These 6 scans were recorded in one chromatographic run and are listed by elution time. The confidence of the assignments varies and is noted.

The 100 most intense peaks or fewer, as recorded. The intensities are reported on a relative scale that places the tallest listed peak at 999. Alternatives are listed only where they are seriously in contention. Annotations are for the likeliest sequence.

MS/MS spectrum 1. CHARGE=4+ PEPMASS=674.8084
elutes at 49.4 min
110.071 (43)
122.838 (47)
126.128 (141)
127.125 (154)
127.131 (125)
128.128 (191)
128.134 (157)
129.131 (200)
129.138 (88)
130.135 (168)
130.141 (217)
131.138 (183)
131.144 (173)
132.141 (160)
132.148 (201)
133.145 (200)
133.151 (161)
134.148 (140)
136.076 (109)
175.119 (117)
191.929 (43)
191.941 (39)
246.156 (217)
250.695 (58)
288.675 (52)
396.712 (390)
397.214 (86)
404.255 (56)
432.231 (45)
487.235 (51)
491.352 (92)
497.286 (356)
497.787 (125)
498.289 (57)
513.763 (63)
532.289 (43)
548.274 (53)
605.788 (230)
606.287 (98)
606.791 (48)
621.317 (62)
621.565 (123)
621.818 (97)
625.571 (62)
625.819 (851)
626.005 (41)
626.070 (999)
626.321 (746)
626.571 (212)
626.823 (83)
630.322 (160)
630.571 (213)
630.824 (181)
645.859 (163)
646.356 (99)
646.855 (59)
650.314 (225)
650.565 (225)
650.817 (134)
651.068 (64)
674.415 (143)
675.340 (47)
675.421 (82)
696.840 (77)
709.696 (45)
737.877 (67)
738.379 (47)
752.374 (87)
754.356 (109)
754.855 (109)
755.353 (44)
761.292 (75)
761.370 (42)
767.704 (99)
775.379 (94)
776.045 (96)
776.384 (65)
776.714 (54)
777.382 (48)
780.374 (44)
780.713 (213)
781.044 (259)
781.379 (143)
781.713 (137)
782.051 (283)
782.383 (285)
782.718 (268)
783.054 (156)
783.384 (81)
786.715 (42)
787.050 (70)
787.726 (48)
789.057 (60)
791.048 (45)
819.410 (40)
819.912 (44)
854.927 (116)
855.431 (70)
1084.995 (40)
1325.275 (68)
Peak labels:
y1 +R	175.12
y2 +A	246.16
y4++ +K[TMTpro]E	404.26
y6++ +GE	497.29
b2++ +[TMTpro]-RD	288.68
b4++ +TD	396.71
b5++ +A	432.23
b6++ +Y	513.76
y9-H3PO4++	645.86
b7-H3PO4++	548.27
b8-H3PO4++	605.79
prec-H3PO4++++	650.31
immonium Y	136.08
tag reporter	126.13
tag reporter	127.13
tag reporter	127.13
tag reporter	128.13
tag reporter	128.13
tag reporter	129.13
tag reporter	129.14
tag reporter	130.14
tag reporter	130.14
tag reporter	131.14
tag reporter	131.14
tag reporter	132.14
tag reporter	132.15
tag reporter	133.15
tag reporter	133.15
tag reporter	134.15
b4++ 13C	397.21
y6++ 13C	497.79
y6++ 13C2	498.29
b8-H3PO4++ 13C	606.29
b8-H3PO4++ 13C2	606.79
y9-H3PO4++ 13C	646.36
y9-H3PO4++ 13C2	646.86
prec-H3PO4++++ 13C	650.57
prec-H3PO4++++ 13C2	650.82
prec-H3PO4++++ 13C3	651.07
Possible identities:
1. [TMTpro]-RDTDAYS[Phospho]DLS[Phospho]DGEK[TMTpro]EAR, probability 99%
Modified residues: a TMTpro tag on the N-terminus, phosphorylation on S7, phosphorylation on S10 and a TMTpro tag on K14; Formula: C93[13C]14H174N26[15N]4O46P2; Calculated mass: 2695.2025 Da; Precursor mass error: +0.7 ppm; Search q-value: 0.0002

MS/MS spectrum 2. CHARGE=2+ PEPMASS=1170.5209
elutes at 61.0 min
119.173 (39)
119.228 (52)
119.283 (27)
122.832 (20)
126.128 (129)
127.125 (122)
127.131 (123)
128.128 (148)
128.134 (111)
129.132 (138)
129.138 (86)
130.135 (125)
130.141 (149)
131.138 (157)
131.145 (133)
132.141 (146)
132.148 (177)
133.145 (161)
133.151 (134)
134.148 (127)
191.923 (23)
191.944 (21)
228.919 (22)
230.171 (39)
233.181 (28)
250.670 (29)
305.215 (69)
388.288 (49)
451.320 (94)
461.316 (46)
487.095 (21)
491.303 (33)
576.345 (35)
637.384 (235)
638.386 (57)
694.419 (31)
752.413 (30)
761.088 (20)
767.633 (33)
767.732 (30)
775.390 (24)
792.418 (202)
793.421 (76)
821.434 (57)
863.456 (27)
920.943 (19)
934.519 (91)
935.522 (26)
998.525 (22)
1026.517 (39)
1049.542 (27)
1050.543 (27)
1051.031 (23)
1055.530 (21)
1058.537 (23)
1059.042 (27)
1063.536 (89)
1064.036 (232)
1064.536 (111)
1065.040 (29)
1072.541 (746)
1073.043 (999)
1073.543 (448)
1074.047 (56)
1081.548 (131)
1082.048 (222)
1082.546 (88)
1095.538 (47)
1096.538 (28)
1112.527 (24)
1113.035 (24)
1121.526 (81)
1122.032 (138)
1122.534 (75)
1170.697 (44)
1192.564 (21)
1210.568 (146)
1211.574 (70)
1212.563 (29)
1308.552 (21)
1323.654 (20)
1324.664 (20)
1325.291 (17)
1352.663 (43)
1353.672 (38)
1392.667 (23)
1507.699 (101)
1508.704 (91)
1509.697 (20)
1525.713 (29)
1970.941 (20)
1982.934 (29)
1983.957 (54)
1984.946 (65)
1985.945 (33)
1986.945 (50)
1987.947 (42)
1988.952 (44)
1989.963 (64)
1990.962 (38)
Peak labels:
y1 +K[TMTpro]	451.32
y3 +GE	637.38
y4 +D	752.41
b1 +[TMTpro]-R	461.32
b2 +D	576.35
b4 +TD	792.42
b5 +A	863.46
b6 +Y	1026.52
b8 +S[Phospho]D	1308.55
y5-H3PO4	821.43
y6-H3PO4	934.52
y7-H3PO4	1049.54
b4-NH3	775.39
b7-H3PO4	1095.54
b8-H3PO4	1210.57
b9-H3PO4	1323.65
a6	998.53
prec-H3PO4++	1121.53
whole tag	305.22
tag reporter	126.13
tag reporter	127.13
tag reporter	127.13
tag reporter	128.13
tag reporter	128.13
tag reporter	129.13
tag reporter	129.14
tag reporter	130.14
tag reporter	130.14
tag reporter	131.14
tag reporter	131.15
tag reporter	132.14
tag reporter	132.15
tag reporter	133.15
tag reporter	133.15
tag reporter	134.15
y3 13C	638.39
b4 13C	793.42
y6-H3PO4 13C	935.52
y7-H3PO4 13C	1050.54
b7-H3PO4 13C	1096.54
prec-H3PO4++ 13C	1122.03
prec-H3PO4++ 13C2	1122.53
b8-H3PO4 13C	1211.57
b9-H3PO4 13C	1324.66
Possible identities:
1. [TMTpro]-RDTDAYS[Phospho]DLS[Phospho]DGEK[TMTpro], probability 99%
Modified residues: a TMTpro tag on the N-terminus, phosphorylation on S7, phosphorylation on S10 and a TMTpro tag on K14; Formula: C79[13C]14H150N20[15N]4O41P2; Calculated mass: 2339.0217 Da; Precursor mass error: +2.4 ppm; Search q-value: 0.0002

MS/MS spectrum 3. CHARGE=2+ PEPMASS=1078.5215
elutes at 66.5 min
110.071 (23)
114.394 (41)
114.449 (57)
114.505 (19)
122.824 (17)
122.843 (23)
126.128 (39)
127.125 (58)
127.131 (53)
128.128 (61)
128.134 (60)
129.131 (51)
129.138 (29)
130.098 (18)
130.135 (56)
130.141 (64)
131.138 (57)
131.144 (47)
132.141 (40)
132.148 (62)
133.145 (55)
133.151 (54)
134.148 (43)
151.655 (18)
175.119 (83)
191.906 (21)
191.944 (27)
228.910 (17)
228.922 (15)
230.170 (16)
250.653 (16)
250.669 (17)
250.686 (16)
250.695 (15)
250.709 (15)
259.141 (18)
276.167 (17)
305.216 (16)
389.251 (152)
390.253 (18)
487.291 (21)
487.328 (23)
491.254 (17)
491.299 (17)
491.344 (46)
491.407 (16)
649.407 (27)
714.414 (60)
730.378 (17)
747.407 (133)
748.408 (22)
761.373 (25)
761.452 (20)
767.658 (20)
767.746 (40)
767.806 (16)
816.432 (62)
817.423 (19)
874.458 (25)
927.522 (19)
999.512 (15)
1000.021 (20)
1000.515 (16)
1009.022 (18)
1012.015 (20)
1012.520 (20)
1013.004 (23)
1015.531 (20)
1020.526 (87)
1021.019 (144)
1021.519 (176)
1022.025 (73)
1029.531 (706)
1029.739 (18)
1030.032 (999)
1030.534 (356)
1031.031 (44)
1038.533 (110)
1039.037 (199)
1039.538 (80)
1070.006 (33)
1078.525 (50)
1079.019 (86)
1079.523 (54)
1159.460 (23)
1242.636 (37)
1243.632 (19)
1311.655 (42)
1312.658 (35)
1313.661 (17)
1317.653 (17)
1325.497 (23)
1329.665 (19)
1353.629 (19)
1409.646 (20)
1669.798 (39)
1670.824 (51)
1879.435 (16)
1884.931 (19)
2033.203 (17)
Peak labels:
y1 +R	175.12
y2 +T	276.17
y3 +L	389.25
y6 +PLD	714.41
y8 +NV	927.52
y11 +GEE	1242.64
y12 +S[Phospho]	1409.65
b4	747.41
y2-NH3	259.14
y12-H3PO4	1311.66
b4-NH3	730.38
b5-H3PO4	816.43
b13-H3PO4	1669.80
prec-H3PO4++	1029.53
prec-NH3++	1070.01
prec++	1078.53
whole tag	305.22
tag reporter	126.13
tag reporter	127.13
tag reporter	127.13
tag reporter	128.13
tag reporter	128.13
tag reporter	129.13
tag reporter	129.14
tag reporter	130.14
tag reporter	130.14
tag reporter	131.14
tag reporter	131.14
tag reporter	132.14
tag reporter	132.15
tag reporter	133.15
tag reporter	133.15
tag reporter	134.15
y3 13C	390.25
b4 13C	748.41
prec-H3PO4++ 13C	1030.03
prec-H3PO4++ 13C2	1030.53
prec-H3PO4++ 13C3	1031.03
prec++ 13C	1079.02
prec++ 13C2	1079.52
y11 13C	1243.63
y12-H3PO4 13C	1312.66
y12-H3PO4 13C2	1313.66
Possible identities:
1. [TMTpro]-GRNDS[Phospho]GEENVPLDLTR, probability 90%
Modified residues: a TMTpro tag on the N-terminus and phosphorylation on S5; Formula: C79[13C]7H144N25[15N]2O35P; Calculated mass: 2155.0231 Da; Precursor mass error: +2.5 ppm; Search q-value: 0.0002

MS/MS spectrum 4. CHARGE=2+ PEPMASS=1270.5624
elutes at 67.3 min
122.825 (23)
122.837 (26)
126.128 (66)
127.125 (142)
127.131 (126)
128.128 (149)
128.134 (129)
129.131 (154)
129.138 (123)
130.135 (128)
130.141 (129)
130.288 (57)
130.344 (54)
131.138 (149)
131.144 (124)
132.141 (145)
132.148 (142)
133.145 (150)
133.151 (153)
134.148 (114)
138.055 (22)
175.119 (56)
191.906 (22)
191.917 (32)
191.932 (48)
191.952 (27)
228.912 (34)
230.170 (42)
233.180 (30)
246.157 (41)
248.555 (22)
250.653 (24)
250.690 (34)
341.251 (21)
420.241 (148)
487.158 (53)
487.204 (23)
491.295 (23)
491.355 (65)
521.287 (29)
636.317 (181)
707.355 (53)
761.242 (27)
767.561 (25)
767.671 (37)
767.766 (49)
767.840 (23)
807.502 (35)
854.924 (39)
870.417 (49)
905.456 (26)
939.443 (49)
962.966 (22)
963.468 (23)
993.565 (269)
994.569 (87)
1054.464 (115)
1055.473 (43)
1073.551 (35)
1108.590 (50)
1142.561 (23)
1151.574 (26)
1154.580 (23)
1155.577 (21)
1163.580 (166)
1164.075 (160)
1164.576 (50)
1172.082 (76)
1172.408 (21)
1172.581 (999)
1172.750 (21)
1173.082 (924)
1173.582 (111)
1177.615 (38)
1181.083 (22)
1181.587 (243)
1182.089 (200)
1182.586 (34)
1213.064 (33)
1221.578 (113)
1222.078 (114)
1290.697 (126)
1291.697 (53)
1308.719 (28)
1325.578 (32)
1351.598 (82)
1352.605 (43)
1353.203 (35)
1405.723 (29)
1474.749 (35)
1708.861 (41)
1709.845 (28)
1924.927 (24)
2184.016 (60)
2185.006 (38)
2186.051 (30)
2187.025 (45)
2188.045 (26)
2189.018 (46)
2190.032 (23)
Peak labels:
y1 +R	175.12
y2 +A	246.16
y4 +K[TMTpro]E	807.50
y6 +GE	993.57
y7 +D	1108.59
b1 +[TMTpro]-D	420.24
b2 +T	521.29
b3 +D	636.32
b4 +A	707.36
b5 +Y	870.42
y8-H3PO4	1177.62
y9-H3PO4	1290.70
y10-H3PO4	1405.72
b6-H3PO4	939.44
b7-H3PO4	1054.46
prec-H3PO4++	1221.58
tag reporter	126.13
tag reporter	127.13
tag reporter	127.13
tag reporter	128.13
tag reporter	128.13
tag reporter	129.13
tag reporter	129.14
tag reporter	130.14
tag reporter	130.14
tag reporter	131.14
tag reporter	131.14
tag reporter	132.14
tag reporter	132.15
tag reporter	133.15
tag reporter	133.15
tag reporter	134.15
y6 13C	994.57
b7-H3PO4 13C	1055.47
prec-H3PO4++ 13C	1222.08
y9-H3PO4 13C	1291.70
Possible identities:
1. [TMTpro]-DTDAYS[Phospho]DLS[Phospho]DGEK[TMTpro]EAR, probability 99%
Modified residues: a TMTpro tag on the N-terminus, phosphorylation on S6, phosphorylation on S9 and a TMTpro tag on K13; Formula: C87[13C]14H162N22[15N]4O45P2; Calculated mass: 2539.1014 Da; Precursor mass error: +3.5 ppm

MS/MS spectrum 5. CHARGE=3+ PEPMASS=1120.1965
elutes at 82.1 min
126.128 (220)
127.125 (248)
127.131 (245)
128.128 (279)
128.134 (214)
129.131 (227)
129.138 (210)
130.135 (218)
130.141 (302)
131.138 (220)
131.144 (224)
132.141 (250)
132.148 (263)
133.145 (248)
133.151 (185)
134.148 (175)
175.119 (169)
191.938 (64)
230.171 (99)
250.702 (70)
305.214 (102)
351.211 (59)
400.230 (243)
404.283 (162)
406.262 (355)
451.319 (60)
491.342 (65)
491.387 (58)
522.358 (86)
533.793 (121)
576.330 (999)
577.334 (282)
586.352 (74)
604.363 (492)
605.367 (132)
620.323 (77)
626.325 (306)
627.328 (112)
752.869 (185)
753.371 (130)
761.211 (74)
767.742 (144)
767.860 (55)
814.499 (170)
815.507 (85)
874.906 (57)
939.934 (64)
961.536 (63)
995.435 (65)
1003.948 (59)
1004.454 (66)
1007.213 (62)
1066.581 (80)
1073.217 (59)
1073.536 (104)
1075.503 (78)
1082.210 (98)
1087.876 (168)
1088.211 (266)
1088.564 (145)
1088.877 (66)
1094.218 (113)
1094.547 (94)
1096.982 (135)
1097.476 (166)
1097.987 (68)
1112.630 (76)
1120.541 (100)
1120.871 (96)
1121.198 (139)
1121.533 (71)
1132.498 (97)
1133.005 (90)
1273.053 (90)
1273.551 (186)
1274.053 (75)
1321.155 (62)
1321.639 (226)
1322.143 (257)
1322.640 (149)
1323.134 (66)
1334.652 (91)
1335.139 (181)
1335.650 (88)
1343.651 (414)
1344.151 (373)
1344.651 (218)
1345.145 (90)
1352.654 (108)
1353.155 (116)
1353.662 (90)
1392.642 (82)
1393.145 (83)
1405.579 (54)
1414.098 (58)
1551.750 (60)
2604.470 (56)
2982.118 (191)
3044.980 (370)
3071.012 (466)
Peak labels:
y1 +R	175.12
y3 +PQ	400.23
y5 +PE	626.33
y13++	767.86
b1 +[TMTpro]-V	404.28
b3 +GD	576.33
b8	1112.63
whole tag	305.21
tag reporter	126.13
tag reporter	127.13
tag reporter	127.13
tag reporter	128.13
tag reporter	128.13
tag reporter	129.13
tag reporter	129.14
tag reporter	130.14
tag reporter	130.14
tag reporter	131.14
tag reporter	131.14
tag reporter	132.14
tag reporter	132.15
tag reporter	133.15
tag reporter	133.15
tag reporter	134.15
b3 13C	577.33
y5 13C	627.33
Possible identities:
1. [TMTpro]-VGDPPQTLPEEPMEVQGAERTS[Phospho]PEPQR, probability 80%
2. [TMTpro]-VGDPPQTLPEEPMEVQGAERT[Phospho]SPEPQR, probability 10%
The site of the modification is ambiguous.

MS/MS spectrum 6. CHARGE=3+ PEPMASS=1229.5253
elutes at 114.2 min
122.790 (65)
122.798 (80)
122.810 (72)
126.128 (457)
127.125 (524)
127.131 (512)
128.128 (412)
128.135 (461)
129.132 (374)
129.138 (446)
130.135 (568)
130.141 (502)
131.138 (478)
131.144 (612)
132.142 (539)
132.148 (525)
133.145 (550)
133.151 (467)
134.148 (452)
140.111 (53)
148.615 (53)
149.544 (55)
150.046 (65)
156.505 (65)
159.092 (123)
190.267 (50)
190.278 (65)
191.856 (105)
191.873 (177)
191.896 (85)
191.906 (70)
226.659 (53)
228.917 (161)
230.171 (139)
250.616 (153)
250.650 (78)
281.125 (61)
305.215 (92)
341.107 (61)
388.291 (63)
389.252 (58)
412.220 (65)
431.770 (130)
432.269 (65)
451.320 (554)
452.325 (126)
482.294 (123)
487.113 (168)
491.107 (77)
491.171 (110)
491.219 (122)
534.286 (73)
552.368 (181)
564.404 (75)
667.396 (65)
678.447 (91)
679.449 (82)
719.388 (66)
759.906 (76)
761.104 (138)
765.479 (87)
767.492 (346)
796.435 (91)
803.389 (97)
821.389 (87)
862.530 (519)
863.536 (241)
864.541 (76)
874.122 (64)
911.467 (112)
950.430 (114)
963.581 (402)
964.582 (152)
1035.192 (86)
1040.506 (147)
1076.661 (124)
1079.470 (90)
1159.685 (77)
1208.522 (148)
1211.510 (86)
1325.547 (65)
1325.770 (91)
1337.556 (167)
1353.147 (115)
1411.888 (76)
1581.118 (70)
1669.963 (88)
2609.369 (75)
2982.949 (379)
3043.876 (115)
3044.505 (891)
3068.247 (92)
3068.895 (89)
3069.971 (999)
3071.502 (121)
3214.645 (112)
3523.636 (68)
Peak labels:
y1 +K[TMTpro]	451.32
y2 +I	564.40
y3 +N	678.45
y4 +S	765.48
y5 +P	862.53
y5++	431.77
y6 +T	963.58
y6++	482.29
y7 +I	1076.66
b4	821.39
b5 +E	950.43
b6 +E	1079.47
b7 +E	1208.52
b8 +E	1337.56
internal-PSNI	412.22
immonium W	159.09
whole tag	305.22
tag reporter	126.13
tag reporter	127.13
tag reporter	127.13
tag reporter	128.13
tag reporter	128.14
tag reporter	129.13
tag reporter	129.14
tag reporter	130.14
tag reporter	130.14
tag reporter	131.14
tag reporter	131.14
tag reporter	132.14
tag reporter	132.15
tag reporter	133.15
tag reporter	133.15
tag reporter	134.15
y5++ 13C	432.27
y1 13C	452.33
y3 13C	679.45
y5 13C	863.54
y5 13C2	864.54
y6 13C	964.58
Possible identities:
1. [TMTpro]-EEEEEEEEC[Carbamidomethyl]EDS[Phospho]DDDGGGWITPSNIK[TMTpro], probability 90%
Modified residues: a TMTpro tag on the N-terminus, carbamidomethylation on C9, phosphorylation on S12 and a TMTpro tag on K26; Formula: C136[13C]14H227N32[15N]4O67PS; Calculated mass: 3685.5272 Da; Precursor mass error: +7.3 ppm; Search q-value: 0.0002

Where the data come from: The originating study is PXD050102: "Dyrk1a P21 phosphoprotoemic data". Species sampled: Mus musculus. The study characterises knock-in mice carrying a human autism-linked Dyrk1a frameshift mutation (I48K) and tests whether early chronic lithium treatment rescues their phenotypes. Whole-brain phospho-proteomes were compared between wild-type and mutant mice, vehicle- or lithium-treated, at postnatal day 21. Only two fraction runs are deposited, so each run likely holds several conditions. Conditions of this sample: material: whole brain; time: postnatal day 21; extract: phosphopeptide immunoaffinity enrichment. The protease here was trypsin. Acquisition details: instrument Orbitrap Fusion, fragmentation HCD.